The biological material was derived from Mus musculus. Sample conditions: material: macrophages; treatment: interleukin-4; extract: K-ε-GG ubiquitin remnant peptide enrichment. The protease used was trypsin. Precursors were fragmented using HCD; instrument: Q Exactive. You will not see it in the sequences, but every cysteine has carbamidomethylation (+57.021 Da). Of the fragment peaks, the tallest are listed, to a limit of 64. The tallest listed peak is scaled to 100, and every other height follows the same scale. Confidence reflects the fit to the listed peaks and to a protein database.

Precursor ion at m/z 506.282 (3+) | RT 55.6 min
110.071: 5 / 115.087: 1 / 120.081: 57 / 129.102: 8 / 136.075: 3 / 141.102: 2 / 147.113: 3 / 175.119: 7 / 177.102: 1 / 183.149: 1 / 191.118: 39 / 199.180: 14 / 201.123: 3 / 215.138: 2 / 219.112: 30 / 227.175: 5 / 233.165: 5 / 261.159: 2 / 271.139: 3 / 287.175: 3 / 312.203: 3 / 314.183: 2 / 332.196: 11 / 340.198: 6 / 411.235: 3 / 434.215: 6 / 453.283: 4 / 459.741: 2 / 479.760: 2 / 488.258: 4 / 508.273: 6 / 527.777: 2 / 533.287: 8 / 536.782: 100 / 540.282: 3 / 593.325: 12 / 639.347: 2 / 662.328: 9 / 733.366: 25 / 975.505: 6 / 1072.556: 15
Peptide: AFILPK(gg)AEVCVR [99%]
Modified residues: a diglycine remnant of ubiquitin on K6 | Calculated mass: 1515.8232 Da | Cleavages seen: 9 of 11 | Source protein: Protein Niban 2 (Niban2, Q8R1F1) | Location: 325-336 | Organism: Mus musculus | Measured neutral mass: 1515.824 Da
Ions assigned: 120.081 = imm(F); 175.119 = y(1); 191.118 = a(2); 199.180 = int IL-CO; 219.112 = b(2); 227.175 = int IL; 233.165 = int FI-CO; 261.159 = int FI; 312.203 = int PK(gg)-CO; 314.183 = b(3)-H2O; 332.196 = b(3); 340.198 = int PK(gg); 411.235 = int PK(gg)A; 434.215 = y(3); 453.283 = int LPK(gg); 488.258 = y(7)++; 527.777 = y(8)-H2O++; 533.287 = y(4); 536.782 = y(8)++; 593.325 = y(9)++; 639.347 = int PK(gg)AEV; 662.328 = y(5); 733.366 = y(6); 975.505 = y(7); 1072.556 = y(8)